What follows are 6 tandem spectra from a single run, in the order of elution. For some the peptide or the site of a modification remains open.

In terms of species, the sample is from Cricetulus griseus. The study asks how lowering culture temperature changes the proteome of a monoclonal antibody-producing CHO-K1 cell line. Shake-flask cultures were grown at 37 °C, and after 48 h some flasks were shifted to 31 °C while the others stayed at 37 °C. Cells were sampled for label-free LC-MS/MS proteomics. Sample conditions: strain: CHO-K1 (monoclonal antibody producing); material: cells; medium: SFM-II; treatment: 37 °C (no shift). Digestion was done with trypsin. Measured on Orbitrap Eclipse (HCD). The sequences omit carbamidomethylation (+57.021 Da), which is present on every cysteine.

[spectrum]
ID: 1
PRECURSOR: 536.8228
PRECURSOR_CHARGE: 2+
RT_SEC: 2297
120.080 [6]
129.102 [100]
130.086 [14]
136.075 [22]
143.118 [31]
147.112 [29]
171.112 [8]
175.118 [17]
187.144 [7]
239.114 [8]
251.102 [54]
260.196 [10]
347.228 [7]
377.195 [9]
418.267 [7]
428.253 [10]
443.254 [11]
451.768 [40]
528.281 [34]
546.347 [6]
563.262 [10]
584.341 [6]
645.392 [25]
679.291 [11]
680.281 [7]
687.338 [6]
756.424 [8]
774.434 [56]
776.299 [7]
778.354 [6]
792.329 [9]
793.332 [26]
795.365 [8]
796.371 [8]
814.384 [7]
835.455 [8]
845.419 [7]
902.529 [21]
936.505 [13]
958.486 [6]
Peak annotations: y1 147.112, y2 260.196, y3 347.228, y4 418.267, y6 645.392, y7 774.434, y8 902.529, y8(2+) 451.768, b2 171.112, b4 428.253, y1-18 129.102, y1-17 130.086, y7-18 756.424, y8-17(2+) 443.254, a2 143.118
Top hit: GLKEVQASLK (confidence 0.99)
Modified residues: none | Molecular formula: C47H85N13O15 | Calculated mass: 1071.6288 Da | Precursor mass error: +2.1 ppm | Explained intensity: 55%

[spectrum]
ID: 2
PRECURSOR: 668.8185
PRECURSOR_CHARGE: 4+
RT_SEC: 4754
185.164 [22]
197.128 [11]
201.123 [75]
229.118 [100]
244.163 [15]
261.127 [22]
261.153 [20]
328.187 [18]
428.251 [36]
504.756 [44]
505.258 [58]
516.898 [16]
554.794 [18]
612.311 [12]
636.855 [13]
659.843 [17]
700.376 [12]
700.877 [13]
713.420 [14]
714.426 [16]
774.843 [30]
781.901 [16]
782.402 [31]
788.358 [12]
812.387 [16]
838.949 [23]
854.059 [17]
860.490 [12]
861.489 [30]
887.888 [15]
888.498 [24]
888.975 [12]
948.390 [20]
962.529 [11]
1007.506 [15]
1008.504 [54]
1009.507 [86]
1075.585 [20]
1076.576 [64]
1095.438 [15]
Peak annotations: y2 261.153, y7 788.358, y8 948.390, y9 1095.438, y14(2+) 774.843, y14(3+) 516.898
Top hit: LGSTIEHISVSPAGDLFCTSHSDNK (confidence 0.60)
Probably co-isolated: IM[Oxidation]NTFSVVPSPK, charge 2, m/z 668.35; its peaks: b2 261.127, y4 428.251, y7 713.420, y8 860.490, y10 1075.585

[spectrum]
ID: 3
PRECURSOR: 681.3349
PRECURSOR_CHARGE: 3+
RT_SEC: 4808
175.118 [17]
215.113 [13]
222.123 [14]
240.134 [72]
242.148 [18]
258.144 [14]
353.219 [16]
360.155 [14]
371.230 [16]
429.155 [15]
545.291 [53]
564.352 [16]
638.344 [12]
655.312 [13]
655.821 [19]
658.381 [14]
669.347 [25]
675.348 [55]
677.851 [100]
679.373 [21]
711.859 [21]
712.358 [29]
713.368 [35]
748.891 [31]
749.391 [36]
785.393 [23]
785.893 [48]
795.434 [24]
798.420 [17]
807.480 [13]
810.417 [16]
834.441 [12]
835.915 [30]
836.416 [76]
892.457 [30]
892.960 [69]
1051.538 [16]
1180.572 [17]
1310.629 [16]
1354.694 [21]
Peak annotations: y5 545.291, y6 658.381, y7 795.434, y12 1354.694, y12(2+) 677.851, y13(2+) 713.368, y14(2+) 748.891, y15(2+) 798.420, y12-17(2+) 669.347, b5-18 429.155, int(AAP) 240.134, int(AVA) 242.148, int(PFD) 360.155, y14(2+) isotope 749.391
Top hit: GGTCAVAAPFDTVHIPEATK (confidence 0.90)
Modified residues: only the fixed ones | Molecular formula: C89H140N24O29S | Calculated mass: 2040.9939 Da | Precursor mass error: -5.4 ppm | Explained intensity: 42% | Source protein: tRNA (uracil-5-)-methyltransferase homolog A (Trmt2a, G3HEQ2) | Position in protein: 268-287
Probably co-isolated: EKLTFLEEEDKDLYIR, charge 3, m/z 681.02; its peaks: y1 175.118, b2 258.144, b3 371.230, y4 564.352, y5 679.373, y8 1051.538

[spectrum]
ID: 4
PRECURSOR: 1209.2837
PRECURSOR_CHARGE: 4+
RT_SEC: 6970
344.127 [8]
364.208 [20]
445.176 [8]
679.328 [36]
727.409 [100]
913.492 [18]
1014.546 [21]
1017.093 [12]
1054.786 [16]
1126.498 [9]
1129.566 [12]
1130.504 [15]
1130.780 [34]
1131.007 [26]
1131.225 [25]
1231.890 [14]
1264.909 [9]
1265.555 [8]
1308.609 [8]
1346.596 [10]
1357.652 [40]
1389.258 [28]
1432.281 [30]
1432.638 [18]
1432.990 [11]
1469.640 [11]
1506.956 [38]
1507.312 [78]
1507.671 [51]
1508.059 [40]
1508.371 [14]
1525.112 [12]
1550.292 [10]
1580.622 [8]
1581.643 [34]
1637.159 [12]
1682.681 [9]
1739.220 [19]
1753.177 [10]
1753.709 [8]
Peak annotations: y6 727.409, y6(2+) 364.208, y7 913.492, y8 1014.546, y9 1129.566, y11 1357.652, y11(2+) 679.328, y37(4+) 1130.504, b28(2+) 1682.681, b29(2+) 1739.220, b15-17 1753.709, int(PMD) 344.127, int(PMDT) 445.176
Top hit: SVEPQEEDEVEEDRVEEEYEEDRWEAAGLPMDTWPVLQDR (confidence 0.60)

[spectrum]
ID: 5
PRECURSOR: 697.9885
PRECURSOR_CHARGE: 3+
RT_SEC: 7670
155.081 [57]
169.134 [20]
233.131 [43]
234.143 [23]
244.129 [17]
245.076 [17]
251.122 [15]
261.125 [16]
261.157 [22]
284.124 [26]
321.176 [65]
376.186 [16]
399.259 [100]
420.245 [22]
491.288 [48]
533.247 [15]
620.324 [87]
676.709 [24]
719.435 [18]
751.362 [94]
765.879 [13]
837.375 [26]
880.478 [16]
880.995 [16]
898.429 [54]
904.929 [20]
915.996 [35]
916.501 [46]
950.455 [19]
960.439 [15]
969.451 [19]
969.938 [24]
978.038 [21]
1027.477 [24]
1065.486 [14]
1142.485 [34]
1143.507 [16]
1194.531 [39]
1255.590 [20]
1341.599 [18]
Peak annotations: y2 234.143, y3 321.176, y4 420.245, y5 491.288, y6 620.324, y7 751.362, y7(2+) 376.186, y8 898.429, y9 1027.477, y11 1255.590, y13(2+) 765.879, y15(2+) 904.929, y16(2+) 969.451, b2 155.081, b3 284.124, b7 837.375, b8 950.455, b9 1065.486, b9(2+) 533.247, b10 1194.531, b11 1341.599, y16-18(2+) 960.439, int(DK) 244.129, int(DE) 245.076, int(FL) 261.157
Top hit: GPEYDKFLDEFMEAVSSK (confidence 0.99)
Modified residues: none | Molecular formula: C94H138N20O32S | Calculated mass: 2090.9507 Da | Precursor mass error: -3.3 ppm | Explained intensity: 64%

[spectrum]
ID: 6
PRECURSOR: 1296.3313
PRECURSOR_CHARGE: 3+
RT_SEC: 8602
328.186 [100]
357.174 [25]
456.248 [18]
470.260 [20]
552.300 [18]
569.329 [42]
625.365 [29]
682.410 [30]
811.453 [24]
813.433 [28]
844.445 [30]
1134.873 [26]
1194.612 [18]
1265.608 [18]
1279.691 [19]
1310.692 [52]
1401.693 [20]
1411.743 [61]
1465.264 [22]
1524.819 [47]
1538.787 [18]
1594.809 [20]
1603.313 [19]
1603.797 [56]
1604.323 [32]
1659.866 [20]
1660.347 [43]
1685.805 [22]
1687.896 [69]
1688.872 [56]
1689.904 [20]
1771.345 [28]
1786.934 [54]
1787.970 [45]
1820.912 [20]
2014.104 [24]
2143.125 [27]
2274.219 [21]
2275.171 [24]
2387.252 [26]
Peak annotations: y5 625.365, y11 1310.692, y12 1411.743, y13 1524.819, y14 1687.896, y14(2+) 844.445, y15 1786.934, y17 2014.104, y18 2143.125, y20 2387.252, y25(2+) 1465.264, y26(2+) 1538.787, y27(2+) 1603.313, y28(2+) 1659.866, b3 328.186, b5 569.329, b6 682.410, b7 811.453, b12 1401.693, y27-17(2+) 1594.809, b5-17 552.300, int(DLQ) 357.174, int(ENIV) 456.248, int(LDLQ) 470.260
Top hit: VLDLQLEFDEQAVLMENIVYLTNSLELEHIEVK (confidence 0.90)
Modified residues: none | Molecular formula: C175H280N40O57S | Calculated mass: 3885.9962 Da | Precursor mass error: -6.2 ppm | Explained intensity: 63%